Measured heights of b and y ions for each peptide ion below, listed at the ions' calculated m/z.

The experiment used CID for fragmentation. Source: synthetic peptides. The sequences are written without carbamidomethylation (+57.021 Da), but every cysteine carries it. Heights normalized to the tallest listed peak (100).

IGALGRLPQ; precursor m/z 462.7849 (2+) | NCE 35
#1 [147.076] 4 y(1)+
#2 [171.113] 13 b(2)+
#3 [242.150] 37 b(3)+
#4 [244.129] 36 y(2)+
#5 [342.214] 7 y(6)++
#6 [355.234] 20 b(4)+
#7 [357.213] 7 y(3)+
#8 [377.732] 26 y(7)++
#9 [389.750] 10 b(8)++
#10 [406.243] 8 y(8)++
#11 [412.255] 3 b(5)+
#12 [513.314] 6 y(4)+
#13 [568.357] 8 b(6)+
#14 [570.336] 100 y(5)+
#15 [681.441] 42 b(7)+
#16 [683.420] 27 y(6)+
#17 [754.457] 12 y(7)+
#18 [778.493] 1 b(8)+
#19 [811.478] 14 y(8)+

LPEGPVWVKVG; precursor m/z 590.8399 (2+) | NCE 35
#1 [175.108] 2 y(2)+
#2 [211.144] 6 b(2)+
#3 [303.203] 22 y(3)+
#4 [340.187] 7 b(3)+
#5 [392.739] 1 y(7)++
#6 [397.208] 5 b(4)+
#7 [402.271] 10 y(4)+
#8 [421.250] 2 y(8)++
#9 [485.771] 2 y(9)++
#10 [494.261] 2 b(5)+
#11 [503.790] 5 b(9)++
#12 [534.298] 100 y(10)++
#13 [553.324] 75 b(10)++
#14 [593.329] 2 b(6)+
#15 [687.419] 2 y(6)+
#16 [779.409] 78 b(7)+
#17 [784.472] 13 y(7)+
#18 [841.493] 23 y(8)+
#19 [878.477] 72 b(8)+
#20 [970.536] 18 y(9)+
#21 [1006.572] 35 b(9)+
#22 [1067.588] 5 y(10)+

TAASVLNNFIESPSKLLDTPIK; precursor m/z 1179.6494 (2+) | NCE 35
#1 [357.250] 15 y(3)+
#2 [458.297] 79 y(4)+
#3 [543.314] 6 b(6)+
#4 [573.324] 12 y(5)+
#5 [599.856] 6 y(11)++
#6 [657.357] 8 b(7)+
#7 [664.377] 8 y(12)++
#8 [686.408] 10 y(6)+
#9 [771.400] 8 b(8)+
#10 [780.407] 8 b(15)++
#11 [799.492] 23 y(7)+
#12 [836.949] 10 b(16)++
#13 [893.491] 8 b(17)++
#14 [908.496] 23 y(16)++
#15 [918.468] 19 b(9)+
#16 [927.587] 8 y(8)+
#17 [965.038] 31 y(17)++
#18 [1001.528] 10 b(19)++
#19 [1014.619] 27 y(9)+
#20 [1031.552] 21 b(10)+
#21 [1050.055] 4 b(20)++
#22 [1058.088] 31 y(19)++
#23 [1093.607] 42 y(20)++
#24 [1106.597] 33 b(21)++
#25 [1111.672] 65 y(10)+
#26 [1129.126] 23 y(21)++
#27 [1160.595] 12 b(11)+
#28 [1198.704] 81 y(11)+
#29 [1247.627] 19 b(12)+
#30 [1327.747] 73 y(12)+
#31 [1431.711] 6 b(14)+
#32 [1440.831] 56 y(13)+
#33 [1559.806] 6 b(15)+
#34 [1587.899] 25 y(14)+
#35 [1672.891] 19 b(16)+
#36 [1701.942] 19 y(15)+
#37 [1785.974] 6 b(17)+
#38 [1815.985] 19 y(16)+
#39 [1901.001] 100 b(18)+
#40 [1929.069] 15 y(17)+

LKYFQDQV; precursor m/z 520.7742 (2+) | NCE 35
#1 [242.186] 49 b(2)+
#2 [246.145] 4 y(2)+
#3 [276.663] 1 b(4)++
#4 [361.172] 22 y(3)+
#5 [398.205] 7 b(6)++
#6 [405.250] 12 b(3)+
#7 [462.235] 41 b(7)++
#8 [464.232] 4 y(7)++
#9 [489.230] 34 y(4)+
#10 [552.318] 19 b(4)+
#11 [636.299] 9 y(5)+
#12 [680.377] 39 b(5)+
#13 [795.404] 25 b(6)+
#14 [799.362] 100 y(6)+
#15 [923.462] 26 b(7)+
#16 [927.457] 2 y(7)+

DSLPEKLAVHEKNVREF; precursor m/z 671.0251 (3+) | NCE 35
#1 [451.230] 2 y(3)+
#2 [461.243] 2 y(7)++
#3 [529.773] 8 y(8)++
#4 [545.798] 4 b(10)++
#5 [550.298] 3 y(4)+
#6 [579.307] 6 y(9)++
#7 [610.320] 7 b(11)++
#8 [614.825] 5 y(10)++
#9 [664.341] 6 y(5)+
#10 [735.415] 12 y(12)++
#11 [780.923] 1 b(14)++
#12 [783.425] 2 b(7)+
#13 [792.436] 8 y(6)+
#14 [799.936] 4 y(13)++
#15 [848.462] 100 y(14)++
#16 [854.462] 2 b(8)+
#17 [905.005] 4 y(15)++
#18 [921.479] 7 y(7)+
#19 [923.495] 3 b(16)++
#20 [953.530] 3 b(9)+
#21 [1058.538] 3 y(8)+
#22 [1090.589] 1 b(10)+

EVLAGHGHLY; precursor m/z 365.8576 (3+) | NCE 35
#1 [182.081] 9 y(1)+
#2 [229.118] 26 b(2)+
#3 [295.165] 4 y(2)+
#4 [313.656] 1 y(5)++
#5 [342.202] 5 b(3)+
#6 [377.685] 8 y(7)++
#7 [401.204] 6 b(8)++
#8 [432.224] 2 y(3)+
#9 [434.227] 100 y(8)++
#10 [457.746] 9 b(9)++
#11 [683.326] 1 y(6)+

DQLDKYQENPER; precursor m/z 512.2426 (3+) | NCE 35
#1 [201.111] 1 y(3)++
#2 [244.093] 17 b(2)+
#3 [258.132] 1 y(4)++
#4 [322.654] 1 y(5)++
#5 [357.177] 5 b(3)+
#6 [401.214] 12 y(3)+
#7 [446.214] 3 b(7)++
#8 [468.215] 3 y(7)++
#9 [532.262] 2 y(8)++
#10 [567.757] 4 b(9)++
#11 [589.775] 24 y(9)++
#12 [644.300] 6 y(5)+
#13 [646.318] 100 y(10)++
#14 [763.362] 1 b(6)+
#15 [891.421] 2 b(7)+

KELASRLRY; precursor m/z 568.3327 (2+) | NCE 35
#1 [439.764] 100 y(7)++
#2 [451.266] 10 y(3)+
#3 [477.796] 50 b(8)++
#4 [504.285] 13 y(8)++
#5 [529.298] 20 b(5)+
#6 [685.399] 7 b(6)+
#7 [798.483] 7 b(7)+

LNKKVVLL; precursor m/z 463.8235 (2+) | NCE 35
#1 [228.134] 22 b(2)+
#2 [242.666] 1 b(4)++
#3 [245.186] 26 y(2)+
#4 [341.734] 6 b(6)++
#5 [344.254] 3 y(3)+
#6 [350.260] 2 y(6)++
#7 [356.229] 3 b(3)+
#8 [398.276] 100 b(7)++
#9 [407.281] 70 y(7)++
#10 [443.323] 2 y(4)+
#11 [484.324] 3 b(4)+
#12 [571.418] 21 y(5)+
#13 [583.393] 19 b(5)+
#14 [682.461] 64 b(6)+
#15 [699.513] 37 y(6)+
#16 [795.545] 21 b(7)+
#17 [813.556] 6 y(7)+

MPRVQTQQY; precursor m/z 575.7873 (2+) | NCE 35
#1 [182.081] 4 y(1)+
#2 [310.140] 21 y(2)+
#3 [357.192] 2 b(6)++
#4 [385.202] 9 b(3)+
#5 [421.221] 20 b(7)++
#6 [438.198] 6 y(3)+
#7 [484.270] 12 b(4)+
#8 [485.250] 100 b(8)++
#9 [510.267] 9 y(8)++
#10 [539.246] 15 y(4)+
#11 [612.329] 48 b(5)+
#12 [667.305] 3 y(5)+
#13 [713.376] 24 b(6)+
#14 [766.373] 6 y(6)+
#15 [841.435] 61 b(7)+
#16 [922.474] 2 y(7)+
#17 [969.493] 11 b(8)+
#18 [1019.527] 4 y(8)+

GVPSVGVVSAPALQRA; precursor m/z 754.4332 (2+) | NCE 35
#1 [246.156] 2 y(2)+
#2 [341.182] 1 b(4)+
#3 [374.215] 3 y(3)+
#4 [440.250] 8 b(5)+
#5 [487.299] 2 y(4)+
#6 [497.272] 2 b(6)+
#7 [584.346] 1 y(12)++
#8 [596.340] 16 b(7)+
#9 [655.389] 61 y(6)+
#10 [676.388] 100 y(14)++
#11 [695.409] 22 b(8)+
#12 [709.909] 7 b(15)++
#13 [726.426] 31 y(7)+
#14 [782.441] 18 b(9)+
#15 [813.458] 42 y(8)+
#16 [853.478] 30 b(10)+
#17 [912.526] 31 y(9)+
#18 [1011.595] 6 y(10)+
#19 [1021.568] 1 b(12)+
#20 [1068.616] 29 y(11)+
#21 [1134.652] 3 b(13)+
#22 [1167.684] 2 y(12)+
#23 [1262.710] 3 b(14)+

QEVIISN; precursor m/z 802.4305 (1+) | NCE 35
#1 [258.108] 7 b(2)+
#2 [333.177] 6 y(3)+
#3 [357.177] 31 b(3)+
#4 [446.261] 15 y(4)+
#5 [470.261] 53 b(4)+
#6 [545.329] 14 y(5)+
#7 [583.345] 100 b(5)+
#8 [670.377] 56 b(6)+
#9 [674.372] 1 y(6)+

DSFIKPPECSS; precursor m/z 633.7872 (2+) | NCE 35
#1 [193.082] 2 y(2)+
#2 [203.066] 2 b(2)+
#3 [344.687] 1 b(6)++
#4 [350.135] 26 b(3)+
#5 [353.113] 3 y(3)+
#6 [402.681] 1 y(7)++
#7 [457.735] 2 b(8)++
#8 [459.223] 2 y(8)++
#9 [463.219] 65 b(4)+
#10 [482.155] 2 y(4)+
#11 [532.758] 26 y(9)++
#12 [537.750] 5 b(9)++
#13 [576.274] 13 y(10)++
#14 [579.208] 8 y(5)+
#15 [581.266] 33 b(10)++
#16 [591.314] 19 b(5)+
#17 [676.261] 100 y(6)+
#18 [688.366] 2 b(6)+
#19 [785.419] 2 b(7)+
#20 [804.356] 63 y(7)+
#21 [914.462] 6 b(8)+
#22 [917.440] 26 y(8)+
#23 [1064.508] 3 y(9)+
#24 [1074.492] 8 b(9)+